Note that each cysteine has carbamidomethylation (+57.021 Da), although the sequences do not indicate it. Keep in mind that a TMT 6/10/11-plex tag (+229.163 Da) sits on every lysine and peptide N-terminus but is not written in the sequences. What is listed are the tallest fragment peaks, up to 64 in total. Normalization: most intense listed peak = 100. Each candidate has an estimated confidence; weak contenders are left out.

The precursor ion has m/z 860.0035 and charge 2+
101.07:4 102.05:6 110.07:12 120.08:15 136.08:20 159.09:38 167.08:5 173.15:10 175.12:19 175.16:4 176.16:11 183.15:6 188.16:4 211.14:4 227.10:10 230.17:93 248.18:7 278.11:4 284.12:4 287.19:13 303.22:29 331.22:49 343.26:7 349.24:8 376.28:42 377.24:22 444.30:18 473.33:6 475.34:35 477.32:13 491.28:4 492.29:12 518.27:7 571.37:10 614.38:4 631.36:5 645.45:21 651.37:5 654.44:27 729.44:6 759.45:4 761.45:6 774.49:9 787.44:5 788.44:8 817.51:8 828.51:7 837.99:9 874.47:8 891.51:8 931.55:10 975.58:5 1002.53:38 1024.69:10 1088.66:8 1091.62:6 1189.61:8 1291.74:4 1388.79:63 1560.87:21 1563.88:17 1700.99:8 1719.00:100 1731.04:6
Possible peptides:
* TPSLTVFLLGQSAR	firm, 99%
Formula: C75[13C]4H132N19[15N]O22; Theoretical neutral mass: 1717.9930 Da; Mass error: -0.3 ppm; Intensity explained: 44%; Bond coverage: 9 of 13; Species: Homo sapiens
Labelled peaks:
175.12: y1
518.27: y5
631.36: y6
891.51: y8
1091.62: y10
1291.74: y12
1388.79: y13
331.22: b1
729.44: b5
828.51: b6
975.58: b7
1088.66: b8
874.47: y8-NH3
303.22: a1
1719.00: precursor
101.07: imm. Q
120.08: imm. F
230.17: intact tag

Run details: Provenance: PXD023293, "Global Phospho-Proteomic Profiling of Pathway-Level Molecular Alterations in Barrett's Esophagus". The specimen is from Homo sapiens. The sample: material: esophageal biopsy; multiplexed: Barrett's esophagus, paired adjacent normal and non-Barrett's control biopsies. The enzyme used for digestion was trypsin. Acquisition was done on Q Exactive HF-X. Charge deconvolution was applied to those fragments whose charge was readable.